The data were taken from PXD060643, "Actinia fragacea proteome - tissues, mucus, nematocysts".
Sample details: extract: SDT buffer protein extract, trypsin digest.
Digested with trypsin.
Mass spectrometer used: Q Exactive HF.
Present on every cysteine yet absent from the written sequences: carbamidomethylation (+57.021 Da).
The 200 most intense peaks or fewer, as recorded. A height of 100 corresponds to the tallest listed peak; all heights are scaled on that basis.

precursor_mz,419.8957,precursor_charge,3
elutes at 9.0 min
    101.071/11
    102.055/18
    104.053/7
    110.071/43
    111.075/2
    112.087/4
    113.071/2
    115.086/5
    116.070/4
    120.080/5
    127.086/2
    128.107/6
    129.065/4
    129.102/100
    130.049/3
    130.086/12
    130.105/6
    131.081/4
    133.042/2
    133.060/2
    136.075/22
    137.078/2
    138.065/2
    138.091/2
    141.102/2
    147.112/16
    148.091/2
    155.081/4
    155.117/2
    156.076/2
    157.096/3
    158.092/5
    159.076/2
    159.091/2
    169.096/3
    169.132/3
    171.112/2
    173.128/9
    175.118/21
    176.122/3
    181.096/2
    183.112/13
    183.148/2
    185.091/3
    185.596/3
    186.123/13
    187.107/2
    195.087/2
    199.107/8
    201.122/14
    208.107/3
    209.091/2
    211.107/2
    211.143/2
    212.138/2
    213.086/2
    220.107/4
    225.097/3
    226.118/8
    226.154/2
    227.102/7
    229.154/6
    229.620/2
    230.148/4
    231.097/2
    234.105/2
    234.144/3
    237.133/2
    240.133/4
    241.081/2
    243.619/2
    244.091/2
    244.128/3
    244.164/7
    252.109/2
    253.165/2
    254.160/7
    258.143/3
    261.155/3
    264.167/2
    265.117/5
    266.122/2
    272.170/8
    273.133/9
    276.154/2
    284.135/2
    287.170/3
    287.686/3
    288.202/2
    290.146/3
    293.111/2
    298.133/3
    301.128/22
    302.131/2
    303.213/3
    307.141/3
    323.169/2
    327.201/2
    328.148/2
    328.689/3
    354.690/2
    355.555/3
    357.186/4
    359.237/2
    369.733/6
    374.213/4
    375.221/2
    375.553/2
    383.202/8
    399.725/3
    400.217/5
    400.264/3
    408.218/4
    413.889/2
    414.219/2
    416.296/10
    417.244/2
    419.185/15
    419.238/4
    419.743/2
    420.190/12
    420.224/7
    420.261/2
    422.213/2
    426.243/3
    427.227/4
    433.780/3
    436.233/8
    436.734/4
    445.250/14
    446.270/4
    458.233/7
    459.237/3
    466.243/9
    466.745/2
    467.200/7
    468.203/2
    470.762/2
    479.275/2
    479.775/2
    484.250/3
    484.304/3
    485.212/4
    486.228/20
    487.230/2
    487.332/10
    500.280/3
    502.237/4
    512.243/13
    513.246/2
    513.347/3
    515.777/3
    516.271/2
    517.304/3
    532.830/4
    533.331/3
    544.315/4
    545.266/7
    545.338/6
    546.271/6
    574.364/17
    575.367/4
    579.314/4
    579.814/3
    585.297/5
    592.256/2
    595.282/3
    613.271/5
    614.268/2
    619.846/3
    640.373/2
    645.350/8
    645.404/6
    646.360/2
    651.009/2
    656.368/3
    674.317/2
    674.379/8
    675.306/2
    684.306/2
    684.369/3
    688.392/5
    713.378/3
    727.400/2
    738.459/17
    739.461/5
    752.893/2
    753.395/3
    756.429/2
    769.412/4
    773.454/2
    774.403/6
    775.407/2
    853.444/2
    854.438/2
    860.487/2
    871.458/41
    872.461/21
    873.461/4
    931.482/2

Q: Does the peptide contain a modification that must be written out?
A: No, there is none to report.

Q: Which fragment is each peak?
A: y1-H2O = 129.102; immonium H = 110.071; b2 = 301.128; immonium Y = 136.075; y5 = 574.364; y1 = 147.112; y1-NH3 = 130.086; immonium Q = 101.071; y4 = 487.332; y3 = 416.296; a2 = 273.133; b4-H2O = 467.200; y1-H2O iso1 = 130.105; y6 = 645.404; b5 = 613.271; b4 = 485.212; y5 iso1 = 575.367; immonium R-NH3 = 112.087; y5^2+ = 287.686; y2 = 303.213; b5^2+ = 307.141; b5-H2O^2+ = 298.133; immonium H iso1 = 111.075; b2 iso1 = 302.131; immonium Y iso1 = 137.078; b6 = 684.306; b4-H2O iso1 = 468.203; prec-NH3^3+ = 414.219; y9^2+ = 479.275; prec-H2O^3+ = 413.889; y9^2+ iso1 = 479.775; y8 = 860.487; y9-NH3^2+ = 470.762; y7 = 773.454; b4-H2O^2+ = 234.105; y7-NH3 = 756.429

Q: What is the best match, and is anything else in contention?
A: HYPSQASALRK - 0.99